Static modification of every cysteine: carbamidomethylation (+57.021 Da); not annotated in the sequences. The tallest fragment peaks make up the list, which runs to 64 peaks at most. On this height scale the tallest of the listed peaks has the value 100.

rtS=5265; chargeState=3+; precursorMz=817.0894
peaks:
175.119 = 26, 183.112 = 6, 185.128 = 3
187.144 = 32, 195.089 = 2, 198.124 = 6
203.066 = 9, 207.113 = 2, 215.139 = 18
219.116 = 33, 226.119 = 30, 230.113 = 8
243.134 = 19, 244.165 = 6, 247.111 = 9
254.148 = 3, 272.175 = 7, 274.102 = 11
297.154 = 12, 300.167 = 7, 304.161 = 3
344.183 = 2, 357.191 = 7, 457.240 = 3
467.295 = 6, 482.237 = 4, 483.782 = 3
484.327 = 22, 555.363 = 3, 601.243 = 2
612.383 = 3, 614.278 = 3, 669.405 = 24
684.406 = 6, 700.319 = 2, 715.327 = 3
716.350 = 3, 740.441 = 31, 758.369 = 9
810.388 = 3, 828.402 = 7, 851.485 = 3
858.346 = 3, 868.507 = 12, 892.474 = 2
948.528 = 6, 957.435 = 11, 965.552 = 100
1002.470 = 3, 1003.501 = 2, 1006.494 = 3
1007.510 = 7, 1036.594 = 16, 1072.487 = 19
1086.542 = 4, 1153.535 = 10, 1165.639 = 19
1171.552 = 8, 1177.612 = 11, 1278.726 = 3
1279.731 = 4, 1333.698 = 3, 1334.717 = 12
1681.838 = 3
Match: TIEGAGGELEDVIEAPQAGQPLVR (0.99)
Elemental formula: C105H173N29O38
Monoisotopic mass: 2448.2496 Da
Matched intensity: 69%
Bonds covered: 16 of 23
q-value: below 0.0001
Order not shown by the fragments: T1-I2, G4-E8, P21-V23
Interpreted peaks: 175.119 y1 +R, 484.327 y4 +PLV, 612.383 y5 +Q, 669.405 y6 +G, 740.441 y7 +A, 868.507 y8 +Q, 965.552 y9 +P, 1036.594 y10 +A, 1165.639 y11 +E, 1278.726 y12 +I, 215.139 b2 +TI, 344.183 b3 +E, 715.327 b8, 828.402 b9 +L, 957.435 b10 +E, 1072.487 b11 +D, 1171.552 b12 +V, 467.295 y4-NH3, 851.485 y8-NH3, 948.528 y9-NH3, 810.388 b9-H2O, 1153.535 b12-H2O, 187.144 a2, 198.124 internal PQ-CO, 226.119 internal PQ, 243.134 internal IE, 297.154 internal APQ, 482.237 internal PQAGQ, 1279.731 y12 M+1

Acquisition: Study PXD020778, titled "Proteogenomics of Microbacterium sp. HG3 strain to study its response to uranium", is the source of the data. The sample originates from Microbacterium sp. Sample conditions: strain: HG3. The protease here was trypsin. Data acquired on Q Exactive HF.